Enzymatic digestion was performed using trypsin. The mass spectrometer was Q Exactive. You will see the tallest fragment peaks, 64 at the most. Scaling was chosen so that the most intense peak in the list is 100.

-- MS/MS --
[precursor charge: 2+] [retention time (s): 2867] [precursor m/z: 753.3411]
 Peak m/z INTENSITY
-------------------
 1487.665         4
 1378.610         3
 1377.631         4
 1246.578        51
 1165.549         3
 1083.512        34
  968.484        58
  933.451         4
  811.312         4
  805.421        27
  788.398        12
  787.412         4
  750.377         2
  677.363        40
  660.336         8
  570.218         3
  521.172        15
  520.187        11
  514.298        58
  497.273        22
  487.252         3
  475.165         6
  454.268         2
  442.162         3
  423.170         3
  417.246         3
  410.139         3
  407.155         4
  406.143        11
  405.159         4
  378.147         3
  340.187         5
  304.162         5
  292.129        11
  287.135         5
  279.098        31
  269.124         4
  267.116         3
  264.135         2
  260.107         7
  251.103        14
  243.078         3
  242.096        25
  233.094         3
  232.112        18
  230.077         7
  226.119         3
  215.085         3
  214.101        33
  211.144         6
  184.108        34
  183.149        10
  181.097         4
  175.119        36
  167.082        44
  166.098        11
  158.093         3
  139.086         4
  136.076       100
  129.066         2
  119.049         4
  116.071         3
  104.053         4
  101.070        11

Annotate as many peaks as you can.
136.076 imm. Y | 968.484 y7 | 514.298 y4 | 1246.578 y9 | 677.363 y5 | 175.119 y1 | 1083.512 y8 | 279.098 YD internal | 805.421 y6 | 242.096 b2-H2O | 497.273 y4-NH3 | 232.112 a2 | 521.172 b4-NH3 | 251.103 YD-CO internal | 788.398 y6-NH3 | 406.143 b3-NH3 | 520.187 b4-H2O | 101.070 a1 | 292.129 YQ internal | 183.149 PI-CO internal | 660.336 y5-NH3 | 260.107 b2 | 211.144 PI internal | 340.187 PIE internal | 287.135 y2-NH3 | 304.162 y2 | 811.312 b6-H2O | 405.159 b3-H2O | 407.155 DYQ internal | 787.412 y6-H2O | 104.053 imm. M | 423.170 b3 | 243.078 b2-NH3 | 417.246 y3 | 442.162 YDY internal | 570.218 YDYQ internal | 158.093 y1-NH3 | 410.139 MYD internal | 264.135 YQ-CO internal

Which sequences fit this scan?
QMYDYQYPIER (confidence 99%)

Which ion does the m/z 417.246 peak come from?
m/z 417.246 is due to y3, that is, the last 3 residues (IER), charge 1+.